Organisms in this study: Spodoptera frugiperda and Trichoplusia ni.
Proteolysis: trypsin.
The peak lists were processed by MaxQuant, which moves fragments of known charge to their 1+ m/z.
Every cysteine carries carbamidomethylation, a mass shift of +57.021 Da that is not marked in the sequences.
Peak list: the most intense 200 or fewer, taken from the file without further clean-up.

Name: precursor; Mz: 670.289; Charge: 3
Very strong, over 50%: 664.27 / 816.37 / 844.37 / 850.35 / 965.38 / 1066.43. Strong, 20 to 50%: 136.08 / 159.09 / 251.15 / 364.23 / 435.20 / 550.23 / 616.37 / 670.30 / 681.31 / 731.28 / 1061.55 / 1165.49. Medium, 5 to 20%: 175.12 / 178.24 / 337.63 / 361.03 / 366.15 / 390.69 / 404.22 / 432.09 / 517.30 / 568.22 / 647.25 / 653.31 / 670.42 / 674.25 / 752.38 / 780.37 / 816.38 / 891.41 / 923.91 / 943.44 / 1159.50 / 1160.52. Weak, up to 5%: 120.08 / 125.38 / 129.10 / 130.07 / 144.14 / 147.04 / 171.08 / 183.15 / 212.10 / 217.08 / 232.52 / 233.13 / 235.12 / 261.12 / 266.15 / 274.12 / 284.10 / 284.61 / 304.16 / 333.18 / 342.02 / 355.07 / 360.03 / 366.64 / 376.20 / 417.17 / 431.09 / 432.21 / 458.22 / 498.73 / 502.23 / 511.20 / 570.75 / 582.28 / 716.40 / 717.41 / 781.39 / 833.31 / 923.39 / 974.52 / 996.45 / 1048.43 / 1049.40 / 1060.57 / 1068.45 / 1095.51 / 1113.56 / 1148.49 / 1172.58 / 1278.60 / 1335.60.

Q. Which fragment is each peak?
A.
* 175.12 = y1+ +R
* 304.16 = y2+ +E
* 435.20 = y3+ +M
* 550.23 = y4+ +D
* 664.27 = y5+ +N
* 850.35 = y6+ +W
* 965.38 = y7+ +D
* 1066.43 = y8+ +T
* 1165.49 = y9+ +V
* 1335.60 = y11+ +GI
* 923.39 = y15++
* 261.12 = b2+ +YP
* 674.25 = b5+ +M[+15.9949]EH
* 337.63 = b5++
* 731.28 = b6+ +G
* 366.15 = b6++
* 844.37 = b7+ +I
* 943.44 = b8+ +V
* 1159.50 = b10+ +TD
* 647.25 = y5-NH3+
* 417.17 = y6-NH3++
* 1048.43 = y8-H2O+
* 1049.40 = y8-NH3+
* 891.41 = y15-CH4SO++
* 780.37 = b7-CH4SO+
* 1095.51 = b10-CH4SO+
* 233.13 = a2+
* 816.37 = a7+
* 217.08 = internal-TD
* 502.23 = internal-VTDW
* 511.20 = internal-PM[+15.9949]EH
* 568.22 = internal-PM[+15.9949]EHG
* 681.31 = internal-PM[+15.9949]EHGI
* 136.08 = Imm-Y
* 159.09 = Imm-W

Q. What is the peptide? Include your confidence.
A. YPM[+15.9949]EHGIVTDWNDMER
Match probability: 0.99

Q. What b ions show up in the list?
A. b2, b5, b6, b7, b8 and b10.